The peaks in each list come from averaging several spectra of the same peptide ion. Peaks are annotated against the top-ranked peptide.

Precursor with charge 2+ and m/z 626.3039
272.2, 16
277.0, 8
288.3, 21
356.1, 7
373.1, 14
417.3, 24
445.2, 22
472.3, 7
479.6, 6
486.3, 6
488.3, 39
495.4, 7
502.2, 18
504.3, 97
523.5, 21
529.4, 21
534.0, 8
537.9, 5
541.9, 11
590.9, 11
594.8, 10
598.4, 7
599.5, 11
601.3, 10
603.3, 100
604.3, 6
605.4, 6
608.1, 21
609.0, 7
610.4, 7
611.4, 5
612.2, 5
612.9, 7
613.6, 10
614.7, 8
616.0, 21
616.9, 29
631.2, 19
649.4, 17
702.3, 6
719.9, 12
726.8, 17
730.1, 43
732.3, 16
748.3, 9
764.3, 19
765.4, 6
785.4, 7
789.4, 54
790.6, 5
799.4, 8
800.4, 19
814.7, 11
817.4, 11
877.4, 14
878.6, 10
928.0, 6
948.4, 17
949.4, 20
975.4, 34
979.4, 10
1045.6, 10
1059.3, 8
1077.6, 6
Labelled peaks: y2 +LR 288.3, y3 +E 417.3, y4 +S 504.3, y5 +V 603.3, y6 +E 732.3, y7 +G 789.4, y8 +W 975.4, y8^2 488.3, b2 +EF 277.0, b5 +WGE 649.4, b6 +V 748.3, b9 +SEL 1077.6, y4-H2O 486.3, b3-H2O 445.2, b4-H2O 502.2, b5-H2O 631.2, b7-H2O 817.4, y5 isotope 604.3, y7 isotope 790.6
Best hit: EFWGEVSELR, probability 99%
Molecular formula: C57H82N14O18
Matched intensity: 49%
Backbone bonds with an ion: 8 of 9
Protein: U3 small nucleolar RNA-associated protein 22 (utp22, O94676)
Order taken from the database: E1-F2

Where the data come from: The origin of the sample is Schizosaccharomyces pombe. Fragmentation type: CID. Fragment masses are of low resolution, good to about 0.5 m/z.